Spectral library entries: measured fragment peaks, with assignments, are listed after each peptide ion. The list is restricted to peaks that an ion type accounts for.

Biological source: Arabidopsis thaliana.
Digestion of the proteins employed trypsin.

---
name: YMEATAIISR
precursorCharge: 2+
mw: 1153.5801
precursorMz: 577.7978
mz: [175.118, 267.114, 295.110, 358.209, 375.234, 424.153, 488.317, 559.357, 660.400, 713.430, 731.436, 842.473, 860.479, 991.523]
y: [4, 47, 11, 2, 5, 4, 11, 13, 32, 10, 39, 8, 100, 14]
annotation: ["y1+", "a2+", "b2+", "y3-NH3+", "y3+", "b3+", "y4+", "y5+", "y6+", "y7-H2O+", "y7+", "y8-H2O+", "y8+", "y9+"]
Certainty: confident, 99%

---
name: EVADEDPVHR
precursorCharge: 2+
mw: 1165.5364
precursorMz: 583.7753
mz: [175.118, 187.070, 201.123, 211.107, 217.082, 229.118, 245.076, 282.145, 312.176, 360.102, 367.681, 431.142, 508.297, 623.323, 734.348, 752.367, 867.392, 938.432]
y: [22, 4, 48, 9, 3, 14, 3, 4, 11, 4, 4, 4, 100, 16, 4, 20, 34, 71]
annotation: ["y1+", "internal AD", "a2+", "b2-H2O+", "internal DE-CO", "b2+", "internal DE", "b3-H2O+", "y2+", "internal DED", "y6-H2O++", "internal ADED", "y4+", "y5+", "y6-H2O+", "y6+", "y7+", "y8+"]
Certainty: confident, 99%

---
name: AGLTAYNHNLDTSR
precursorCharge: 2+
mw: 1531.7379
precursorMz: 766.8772
mz: [171.112, 175.119, 189.085, 197.128, 201.123, 207.113, 215.141, 229.119, 235.107, 242.150, 252.109, 254.150, 262.149, 272.161, 325.187, 343.198, 363.199, 396.226, 414.234, 421.712, 478.223, 478.731, 560.259, 591.308, 595.779, 646.306, 705.352, 758.366, 842.408, 939.437, 956.455, 1102.484, 1119.510, 1170.544, 1190.550, 1291.601]
y: [3, 28, 2, 7, 6, 3, 5, 6, 5, 14, 6, 8, 4, 5, 21, 21, 53, 8, 15, 6, 22, 6, 12, 23, 18, 32, 64, 29, 67, 10, 100, 7, 93, 8, 75, 42]
annotation: ["internal GL", "y1+", "internal TS", "internal LT-H2O", "internal LD-CO", "internal AY-CO", "internal LT", "internal LD", "internal AY", "b3+", "internal NH", "internal GLT-H2O", "y2+", "internal GLT", "b4-H2O+", "b4+", "y3+", "b5-H2O+", "b5+", "y7++", "y4+", "y8++", "y9++", "y5+", "y10++", "y11++", "y6+", "prec-NH3++", "y7+", "y8-NH3+", "y8+", "y9-NH3+", "y9+", "b11+", "y10+", "y11+"]
Certainty: confident, 99%